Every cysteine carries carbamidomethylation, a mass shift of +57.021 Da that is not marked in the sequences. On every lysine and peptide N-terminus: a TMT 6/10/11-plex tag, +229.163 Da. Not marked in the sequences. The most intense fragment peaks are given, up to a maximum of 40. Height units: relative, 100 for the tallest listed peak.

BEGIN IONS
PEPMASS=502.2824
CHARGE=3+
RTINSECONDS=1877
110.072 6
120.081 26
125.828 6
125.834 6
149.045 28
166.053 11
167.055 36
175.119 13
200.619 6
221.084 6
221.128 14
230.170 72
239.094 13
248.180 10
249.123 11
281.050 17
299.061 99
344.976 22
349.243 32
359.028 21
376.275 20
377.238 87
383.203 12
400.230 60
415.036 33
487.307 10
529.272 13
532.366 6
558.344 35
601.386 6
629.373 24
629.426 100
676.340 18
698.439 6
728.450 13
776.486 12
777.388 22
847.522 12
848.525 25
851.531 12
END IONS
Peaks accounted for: {"120.08": "F immonium", "175.12": "y1", "200.62": "y4++", "230.17": "whole tag", "383.20": "y4-NH3", "400.23": "y4", "487.31": "b3", "529.27": "y5", "558.34": "b4", "676.34": "y6", "728.45": "b6", "777.39": "y7"}
Top hit: VTGAAVTFEPGAR
Match confidence: 99%
PTMs: only the fixed ones
Elemental formula: C64[13C]4H110N17[15N]O20
Monoisotopic mass: 1503.8248 Da
Share of listed intensity explained: 31%
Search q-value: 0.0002
Neutral mass: 1503.825 Da

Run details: Sample organism: Oceanidesulfovibrio marinus. Conditions of this sample: run type: fraction series; strain: CS1; material: cells. The proteins had been digested by trypsin. Spectra were recorded on Q Exactive Plus using HCD fragmentation.